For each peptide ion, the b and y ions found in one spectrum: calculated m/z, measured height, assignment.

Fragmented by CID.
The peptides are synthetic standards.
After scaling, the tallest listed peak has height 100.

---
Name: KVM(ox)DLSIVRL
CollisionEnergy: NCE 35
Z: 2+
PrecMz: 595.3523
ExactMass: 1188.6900
mass: [228.171, 288.203, 294.197, 302.162, 375.206, 387.271, 402.220, 408.253, 451.754, 481.771, 490.233, 500.355, 529.805, 531.305, 587.388, 603.317, 690.349, 700.472, 803.433, 815.499, 902.502, 962.534, 1058.603, 1061.602]
intensity: [4.9, 6.8, 1.3, 0.2, 2.6, 8.9, 1.2, 8.4, 0.8, 6.1, 26.5, 12.9, 100.0, 9.5, 85.9, 2.5, 2.3, 54.0, 5.3, 30.9, 5.0, 40.8, 2.0, 28.1]
label: ["b2", "y2", "y5(2+)", "b5(2+)", "b3", "y3", "b7(2+)", "y7(2+)", "b8(2+)", "y8(2+)", "b4", "y4", "b9(2+)", "y9(2+)", "y5", "b5", "b6", "y6", "b7", "y7", "b8", "y8", "b9", "y9"]

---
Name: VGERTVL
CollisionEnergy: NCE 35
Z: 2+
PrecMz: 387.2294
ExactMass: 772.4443
mass: [132.102, 157.097, 231.170, 272.148, 286.140, 309.184, 321.682, 332.218, 337.695, 442.241, 488.319, 543.289, 617.362, 642.357, 674.383]
intensity: [29.8, 9.1, 4.0, 1.3, 4.6, 0.9, 26.0, 0.8, 1.1, 5.1, 7.1, 14.1, 22.9, 100.0, 37.6]
label: ["y1", "b2", "y2", "b5(2+)", "b3", "y5(2+)", "b6(2+)", "y3", "y6(2+)", "b4", "y4", "b5", "y5", "b6", "y6"]

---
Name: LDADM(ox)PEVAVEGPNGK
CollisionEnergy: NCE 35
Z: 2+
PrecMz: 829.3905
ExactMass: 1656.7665
mass: [300.155, 318.177, 386.203, 415.182, 415.230, 472.251, 500.259, 548.785, 562.218, 601.294, 622.303, 659.271, 679.816, 700.362, 715.335, 771.400, 788.313, 870.468, 887.382, 958.419, 999.511, 1057.487, 1096.563, 1186.530, 1243.551, 1243.599, 1340.604, 1358.626, 1429.663, 1454.647, 1511.668, 1544.690]
intensity: [1.0, 0.4, 0.1, 8.2, 8.2, 23.0, 0.5, 0.9, 22.7, 30.8, 8.7, 4.2, 3.3, 24.2, 9.7, 43.3, 9.5, 13.5, 14.6, 11.4, 2.5, 16.7, 100.0, 16.4, 13.1, 13.1, 0.7, 3.4, 0.7, 1.7, 0.8, 0.2]
label: ["b3", "y3", "y8(2+)", "b4", "y4", "y5", "y10(2+)", "y11(2+)", "b5", "y6", "y12(2+)", "b6", "y13(2+)", "y7", "y14(2+)", "y8", "b7", "y9", "b8", "b9", "y10", "b10", "y11", "b11", "b12", "y12", "b13", "y13", "y14", "b14", "b15", "y15"]

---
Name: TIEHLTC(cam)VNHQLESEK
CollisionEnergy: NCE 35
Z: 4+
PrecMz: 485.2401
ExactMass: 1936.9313
mass: [147.113, 182.097, 215.139, 241.124, 297.666, 344.182, 348.190, 361.852, 363.187, 367.190, 402.529, 415.196, 428.205, 435.719, 448.879, 477.739, 481.241, 486.573, 492.741, 525.924, 534.761, 542.275, 554.935, 575.274, 594.325, 597.949, 603.290, 605.314, 612.969, 622.290, 667.320, 672.814, 695.372, 723.862, 733.373, 788.383, 797.886, 831.899, 855.403, 870.432]
intensity: [0.3, 0.1, 8.9, 0.5, 0.9, 0.4, 1.3, 0.9, 1.3, 1.1, 1.0, 1.4, 1.1, 1.4, 1.1, 2.1, 0.1, 0.1, 1.2, 0.7, 0.6, 3.7, 0.4, 100.0, 2.0, 0.1, 2.3, 2.8, 17.7, 7.9, 1.1, 5.5, 0.4, 0.3, 1.2, 0.5, 1.8, 0.6, 0.3, 0.2]
label: ["y1", "y3(2+)", "b2", "b4(2+)", "b5(2+)", "b3", "b6(2+)", "y9(3+)", "y3", "y6(2+)", "b10(3+)", "y10(3+)", "b7(2+)", "y7(2+)", "y11(3+)", "b8(2+)", "b4", "y12(3+)", "y8(2+)", "b13(3+)", "b9(2+)", "y9(2+)", "b14(3+)", "y14(3+)", "b5", "b15(3+)", "b10(2+)", "y5", "y15(3+)", "y10(2+)", "b11(2+)", "y11(2+)", "b6", "b12(2+)", "y6", "b13(2+)", "y13(2+)", "b14(2+)", "b7", "y7"]

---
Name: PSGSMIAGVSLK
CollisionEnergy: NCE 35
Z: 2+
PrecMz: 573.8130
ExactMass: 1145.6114
mass: [185.092, 242.114, 260.197, 329.146, 344.224, 347.229, 446.297, 453.260, 460.186, 481.771, 503.319, 525.287, 644.307, 687.440, 701.329, 800.397, 818.480, 887.429, 905.512, 962.534, 1000.513, 1049.566]
intensity: [14.3, 8.8, 6.7, 12.6, 0.5, 38.7, 5.8, 1.7, 19.7, 1.9, 43.0, 2.5, 13.2, 61.3, 4.7, 22.9, 40.6, 6.7, 15.1, 100.0, 7.6, 62.6]
label: ["b2", "b3", "y2", "b4", "y7(2+)", "y3", "y4", "y9(2+)", "b5", "y10(2+)", "y5", "y11(2+)", "b7", "y7", "b8", "b9", "y8", "b10", "y9", "y10", "b11", "y11"]

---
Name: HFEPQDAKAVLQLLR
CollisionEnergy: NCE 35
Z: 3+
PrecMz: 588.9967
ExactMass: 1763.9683
mass: [175.119, 201.147, 207.592, 256.119, 265.176, 285.135, 288.203, 320.148, 321.719, 371.253, 401.287, 406.771, 413.180, 414.177, 470.819, 477.227, 506.337, 511.230, 512.746, 529.346, 562.280, 563.851, 618.822, 627.880, 639.289, 642.430, 676.406, 682.852, 739.394, 740.928, 741.498, 754.315, 795.936, 812.535, 814.462, 825.353, 940.630, 953.448, 1011.667, 1024.485, 1123.553, 1126.694, 1236.637, 1254.753, 1351.806, 1364.696]
intensity: [3.0, 1.4, 0.2, 0.6, 0.3, 27.8, 4.9, 1.2, 2.0, 1.3, 10.1, 1.9, 2.3, 18.4, 21.9, 3.2, 0.9, 5.5, 21.8, 30.2, 19.0, 7.4, 4.0, 2.3, 9.3, 63.0, 45.9, 3.7, 8.7, 27.1, 91.0, 77.8, 6.9, 93.2, 100.0, 46.7, 8.0, 7.3, 4.6, 0.5, 0.6, 2.2, 0.3, 0.2, 0.5, 0.1]
label: ["y1", "y3(2+)", "b3(2+)", "b4(2+)", "y4(2+)", "b2", "y2", "b5(2+)", "y5(2+)", "y6(2+)", "y3", "y7(2+)", "b7(2+)", "b3", "y8(2+)", "b8(2+)", "y9(2+)", "b4", "b9(2+)", "y4", "b10(2+)", "y10(2+)", "b11(2+)", "y11(2+)", "b5", "y5", "y12(2+)", "b12(2+)", "b13(2+)", "y13(2+)", "y6", "b6", "b14(2+)", "y7", "y14(2+)", "b7", "y8", "b8", "y9", "b9", "b10", "y10", "b11", "y11", "y12", "b12"]

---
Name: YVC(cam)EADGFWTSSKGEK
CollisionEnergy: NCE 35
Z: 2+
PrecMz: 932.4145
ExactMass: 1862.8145
mass: [263.139, 276.155, 333.177, 423.170, 461.272, 535.269, 548.304, 552.212, 563.780, 621.293, 623.249, 635.336, 656.812, 721.333, 736.384, 738.276, 766.330, 795.298, 801.349, 850.883, 859.362, 922.463, 942.366, 1069.531, 1126.553, 1128.446, 1229.493, 1241.580, 1312.617, 1316.525, 1403.557, 1441.659, 1531.652, 1588.674, 1601.690, 1700.758, 1717.716]
intensity: [0.4, 0.8, 4.6, 7.8, 4.2, 1.1, 6.6, 3.0, 4.0, 3.1, 3.7, 15.9, 5.8, 1.2, 26.2, 24.4, 0.7, 2.6, 84.1, 11.5, 9.7, 48.3, 3.9, 14.9, 100.0, 5.0, 3.0, 40.4, 38.1, 0.9, 0.7, 11.2, 4.4, 3.0, 13.6, 0.8, 6.4]
label: ["b2", "y2", "y3", "b3", "y4", "y9(2+)", "y5", "b4", "y10(2+)", "y11(2+)", "b5", "y6", "y12(2+)", "y13(2+)", "y7", "b6", "b13(2+)", "b7", "y14(2+)", "y15(2+)", "b15(2+)", "y8", "b8", "y9", "y10", "b9", "b10", "y11", "y12", "b11", "b12", "y13", "b13", "b14", "y14", "y15", "b15"]